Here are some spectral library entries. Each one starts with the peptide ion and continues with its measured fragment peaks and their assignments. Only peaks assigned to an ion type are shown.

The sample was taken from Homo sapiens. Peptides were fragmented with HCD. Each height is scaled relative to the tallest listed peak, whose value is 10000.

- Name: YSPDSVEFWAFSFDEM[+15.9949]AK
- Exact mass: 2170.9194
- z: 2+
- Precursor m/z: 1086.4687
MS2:
mass=120.081;height=1669 imm. F
mass=136.076;height=2969 imm. Y
mass=213.087;height=4102 internal PD
mass=223.108;height=1635 a2
mass=251.103;height=1617 b2
mass=282.110;height=3452 internal SPD-H2O
mass=300.120;height=5986 internal SPD
mass=365.187;height=1938 y3
mass=399.190;height=2203 internal PDSV
mass=494.229;height=2637 y4
mass=528.231;height=4685 internal PDSVE
mass=609.259;height=2372 y5
mass=631.277;height=2749 b6-H2O
mass=649.289;height=1545 b6
mass=675.299;height=3132 internal PDSVEF
mass=756.324;height=2422 y6
mass=760.318;height=1357 b7-H2O
mass=779.354;height=3213 y7-CH4SO
mass=843.357;height=7471 y7
mass=926.424;height=3533 y8-CH4SO
mass=961.421;height=3662 y16++
mass=961.923;height=4719 y16++ M+1
mass=990.427;height=8389 y8
mass=997.463;height=3999 y9-CH4SO
mass=1061.463;height=10000 y9
mass=1183.538;height=4541 y10-CH4SO
mass=1247.543;height=8730 y10
mass=1330.609;height=3196 y11-CH4SO
mass=1394.616;height=5669 y11
mass=1523.652;height=5977 y12
Estimated confidence: 99%